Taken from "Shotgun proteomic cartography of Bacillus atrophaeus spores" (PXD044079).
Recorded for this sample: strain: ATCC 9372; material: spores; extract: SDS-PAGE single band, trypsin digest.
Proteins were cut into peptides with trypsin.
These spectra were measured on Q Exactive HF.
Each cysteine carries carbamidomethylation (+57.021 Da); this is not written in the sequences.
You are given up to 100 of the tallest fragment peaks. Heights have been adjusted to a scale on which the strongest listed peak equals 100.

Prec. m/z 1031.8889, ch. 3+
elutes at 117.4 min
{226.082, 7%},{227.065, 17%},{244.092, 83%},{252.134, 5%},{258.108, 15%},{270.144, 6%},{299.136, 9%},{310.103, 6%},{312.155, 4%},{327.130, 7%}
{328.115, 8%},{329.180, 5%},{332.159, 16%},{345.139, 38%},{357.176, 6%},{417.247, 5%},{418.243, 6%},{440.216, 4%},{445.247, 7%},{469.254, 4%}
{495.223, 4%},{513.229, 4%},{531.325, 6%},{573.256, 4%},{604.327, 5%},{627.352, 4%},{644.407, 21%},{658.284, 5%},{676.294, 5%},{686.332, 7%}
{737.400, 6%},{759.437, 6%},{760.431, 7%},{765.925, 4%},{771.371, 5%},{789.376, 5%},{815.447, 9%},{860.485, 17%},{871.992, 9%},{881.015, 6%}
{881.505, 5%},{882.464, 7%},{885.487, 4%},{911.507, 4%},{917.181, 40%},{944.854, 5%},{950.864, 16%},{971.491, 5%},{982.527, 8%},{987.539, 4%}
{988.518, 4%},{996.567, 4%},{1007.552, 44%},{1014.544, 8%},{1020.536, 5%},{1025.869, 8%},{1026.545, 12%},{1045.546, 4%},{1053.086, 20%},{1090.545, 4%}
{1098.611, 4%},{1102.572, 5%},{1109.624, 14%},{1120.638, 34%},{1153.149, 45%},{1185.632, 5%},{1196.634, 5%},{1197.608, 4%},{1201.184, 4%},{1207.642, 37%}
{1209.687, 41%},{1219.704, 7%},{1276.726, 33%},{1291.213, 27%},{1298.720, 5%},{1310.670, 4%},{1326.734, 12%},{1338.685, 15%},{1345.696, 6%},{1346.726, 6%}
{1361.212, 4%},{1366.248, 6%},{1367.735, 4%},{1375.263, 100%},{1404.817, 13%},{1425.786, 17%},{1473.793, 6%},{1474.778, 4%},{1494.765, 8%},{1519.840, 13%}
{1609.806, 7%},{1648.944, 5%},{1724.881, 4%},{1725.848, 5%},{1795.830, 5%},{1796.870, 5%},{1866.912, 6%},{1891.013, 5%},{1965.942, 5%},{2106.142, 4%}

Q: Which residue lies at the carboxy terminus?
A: Residue: arginine (R).

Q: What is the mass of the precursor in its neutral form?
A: (m/z − 1.00728) × 3 = 3092.645 Da.

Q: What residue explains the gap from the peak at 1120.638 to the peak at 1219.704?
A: The separation is 99.066, consistent with valine (V) at residue mass 99.068.

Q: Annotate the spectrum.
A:
b(2)-H2O 226.08
b(2)-NH3 227.07
b(2) 244.09
int TPA-H2O 252.13
int QE 258.11
int TPA 270.14
b(3)-H2O 327.13
b(3)-NH3 328.12
int LSQ 329.18
int PAY 332.16
b(3) 345.14
int GVIF 417.25
y(4) 418.24
int PAYL 445.25
b(5)-H2O 495.22
b(5) 513.23
y(5) 531.33
y(6) 644.41
b(6)-H2O 658.28
b(6) 676.29
y(7) 759.44
y(14)++ 760.43
b(7)-H2O 771.37
b(7) 789.38
y(8) 860.49
y(16)++ 881.02
y(25)+++ 917.18
y(26)+++ 950.86
b(9)-H2O 971.49
y(9) 1007.55
p-H2O+++ 1025.87
y(19)++ 1053.09
y(20)++ 1109.62
y(10) 1120.64
y(21)++ 1153.15
y(22)-NH3++ 1201.18
y(22)++ 1209.69
y(11) 1219.70
y(12) 1276.73
y(23)++ 1291.21
y(24)++ 1326.73
y(25)-H2O++ 1366.25
y(25)++ 1375.26
y(13) 1404.82
y(26)++ 1425.79
y(14) 1519.84

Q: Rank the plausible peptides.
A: {"DQTPAYLSLSQELKDKGVIFTDILTAAR": "almost certain, 99%"}